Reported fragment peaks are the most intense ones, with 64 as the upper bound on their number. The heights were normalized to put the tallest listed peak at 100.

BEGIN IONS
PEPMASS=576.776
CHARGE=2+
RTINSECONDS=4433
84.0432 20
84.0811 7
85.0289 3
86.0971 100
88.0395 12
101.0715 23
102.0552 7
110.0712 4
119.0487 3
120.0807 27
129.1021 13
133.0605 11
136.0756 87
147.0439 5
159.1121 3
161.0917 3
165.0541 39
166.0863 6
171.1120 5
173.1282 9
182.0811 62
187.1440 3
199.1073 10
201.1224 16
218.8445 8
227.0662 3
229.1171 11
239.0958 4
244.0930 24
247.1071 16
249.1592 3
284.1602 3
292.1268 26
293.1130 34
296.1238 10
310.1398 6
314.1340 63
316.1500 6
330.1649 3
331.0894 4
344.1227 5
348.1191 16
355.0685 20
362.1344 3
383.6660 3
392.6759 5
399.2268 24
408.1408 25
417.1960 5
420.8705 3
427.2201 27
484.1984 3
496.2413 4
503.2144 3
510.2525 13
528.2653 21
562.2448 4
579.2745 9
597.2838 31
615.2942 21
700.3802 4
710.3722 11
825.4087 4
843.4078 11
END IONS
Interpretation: PTDITSLDQY
Confidence in the match: 0.99
Other candidates: n/a
Mods: none
Intensity explained: 71%
Protein: Endoplasmin (HSP90B1, P14625)
Protein positions: 518-527
Protein's organism: Homo sapiens
Precursor neutral mass: 1151.537 Da
Order not fixed by the main ion series: P1-T2, L7-D8
Ion assignments: 84.0432 is immonium Q-NH3, 86.0971 is immonium L/I, 88.0395 is immonium D, 101.0715 is immonium Q, 136.0756 is immonium Y, 171.1120 is a2, 173.1282 is SL-CO internal, 182.0811 is y1, 199.1073 is b2, 201.1224 is SL internal, 229.1171 is DI internal, 244.0930 is DQ internal, 292.1268 is y2-H2O, 293.1130 is y2-NH3, 296.1238 is b3-H2O, 310.1398 is y2, 314.1340 is b3, 316.1500 is SLD internal, 330.1649 is TDI internal, 408.1408 is y3-NH3, 417.1960 is DITS internal, 427.2201 is b4, 510.2525 is b5-H2O, 528.2653 is b5, 597.2838 is b6-H2O, 615.2942 is b6, 710.3722 is b7-H2O, 843.4078 is b8

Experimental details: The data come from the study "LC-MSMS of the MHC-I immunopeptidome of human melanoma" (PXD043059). Organism(s): Homo sapiens. Conditions of this sample: extract: MHC class I immunoprecipitated peptides. Enzyme: none (no digestion step). The spectra were recorded on orbitrap.